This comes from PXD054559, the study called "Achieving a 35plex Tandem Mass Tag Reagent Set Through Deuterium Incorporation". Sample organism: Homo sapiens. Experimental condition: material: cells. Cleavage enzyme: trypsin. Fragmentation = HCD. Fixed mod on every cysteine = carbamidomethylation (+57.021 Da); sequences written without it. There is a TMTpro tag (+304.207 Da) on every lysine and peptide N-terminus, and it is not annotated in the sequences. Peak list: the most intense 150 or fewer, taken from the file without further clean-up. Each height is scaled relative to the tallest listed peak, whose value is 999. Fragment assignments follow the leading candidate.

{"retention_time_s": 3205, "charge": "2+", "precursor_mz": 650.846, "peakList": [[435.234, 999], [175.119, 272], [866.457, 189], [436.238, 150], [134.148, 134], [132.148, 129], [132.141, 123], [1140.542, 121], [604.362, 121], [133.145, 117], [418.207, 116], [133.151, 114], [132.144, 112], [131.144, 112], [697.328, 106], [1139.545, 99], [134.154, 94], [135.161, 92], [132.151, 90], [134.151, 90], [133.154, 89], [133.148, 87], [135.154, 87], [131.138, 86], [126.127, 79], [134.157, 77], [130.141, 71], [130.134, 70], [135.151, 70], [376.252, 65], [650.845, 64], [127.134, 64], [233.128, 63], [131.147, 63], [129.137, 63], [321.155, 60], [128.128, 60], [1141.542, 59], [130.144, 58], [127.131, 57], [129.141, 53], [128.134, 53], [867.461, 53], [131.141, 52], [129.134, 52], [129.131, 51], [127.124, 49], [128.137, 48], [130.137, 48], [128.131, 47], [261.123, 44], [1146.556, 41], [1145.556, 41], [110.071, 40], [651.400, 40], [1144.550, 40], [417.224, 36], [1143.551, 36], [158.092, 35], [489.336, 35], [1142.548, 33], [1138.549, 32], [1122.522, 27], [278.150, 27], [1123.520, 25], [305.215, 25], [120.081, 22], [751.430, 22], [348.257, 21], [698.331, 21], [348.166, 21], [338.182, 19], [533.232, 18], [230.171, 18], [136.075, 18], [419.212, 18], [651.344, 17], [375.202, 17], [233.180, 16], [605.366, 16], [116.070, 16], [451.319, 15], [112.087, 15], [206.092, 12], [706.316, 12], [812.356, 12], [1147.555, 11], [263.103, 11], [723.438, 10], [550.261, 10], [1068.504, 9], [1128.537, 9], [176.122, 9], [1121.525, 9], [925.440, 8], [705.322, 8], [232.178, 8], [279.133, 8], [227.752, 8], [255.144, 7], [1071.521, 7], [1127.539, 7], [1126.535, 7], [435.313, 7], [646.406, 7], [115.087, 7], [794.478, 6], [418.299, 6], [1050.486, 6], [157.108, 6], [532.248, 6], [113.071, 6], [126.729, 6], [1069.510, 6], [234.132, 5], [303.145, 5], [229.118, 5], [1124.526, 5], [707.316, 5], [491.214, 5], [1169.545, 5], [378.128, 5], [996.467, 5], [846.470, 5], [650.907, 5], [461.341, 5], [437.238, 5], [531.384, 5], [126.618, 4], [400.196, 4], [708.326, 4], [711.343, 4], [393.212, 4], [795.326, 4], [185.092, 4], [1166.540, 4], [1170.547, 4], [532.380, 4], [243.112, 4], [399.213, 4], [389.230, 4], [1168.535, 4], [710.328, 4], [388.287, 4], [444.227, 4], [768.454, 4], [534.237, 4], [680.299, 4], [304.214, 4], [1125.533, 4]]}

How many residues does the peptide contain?
A total of 8 residues.

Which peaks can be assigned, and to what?
ion	m/z
y1	175.119
y2	338.182
y3	435.234
y4	550.261
y5	697.328
y6	812.356
y7	925.440
b1	376.252
b2	489.336
b3	604.362
b4	751.430
b5	866.457
y1-H2O	157.108
y1-NH3	158.092
y2-NH3	321.155
y3-H2O	417.224
y3-NH3	418.207
y4-H2O	532.248
y4-NH3	533.232
y5-NH3	680.299
y6-NH3	795.326
a1	348.257
a2	461.341
a4	723.438
precursor^2	650.845
internal-LD	229.118
internal-PY-CO	233.128
internal-PY	261.123
internal-DF	263.103
internal-DFD	378.128
internal-LDFD	491.214
imm. R-NH3	112.087
imm. F	120.081
imm. Y	136.075
tag ion	305.215
reporter	126.127
reporter	127.124
reporter	127.131
reporter	127.134
reporter	128.128
reporter	128.131
reporter	128.134
reporter	128.137
reporter	129.131
reporter	129.134
reporter	129.137
reporter	129.141
reporter	130.134
reporter	130.137
reporter	130.141
reporter	130.144
reporter	131.138
reporter	131.141
reporter	131.144
reporter	131.147
reporter	132.141
reporter	132.144
reporter	132.148
reporter	132.151
reporter	133.145
reporter	133.148
reporter	133.151
reporter	133.154
reporter	134.148
reporter	134.151
reporter	134.154
reporter	134.157
reporter	135.151
reporter	135.154
reporter	135.161
y1 iso1	176.122
internal-PY-CO iso1	234.132
y3-NH3 iso1	419.212
y3 iso1	436.238
y3 iso2	437.238
y4-NH3 iso1	534.237
b3 iso1	605.366
precursor^2 iso1	651.344
y5 iso1	698.331
b5 iso1	867.461

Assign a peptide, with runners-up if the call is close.
ALDFDPYR
Confidence: firm
Could also be: nothing close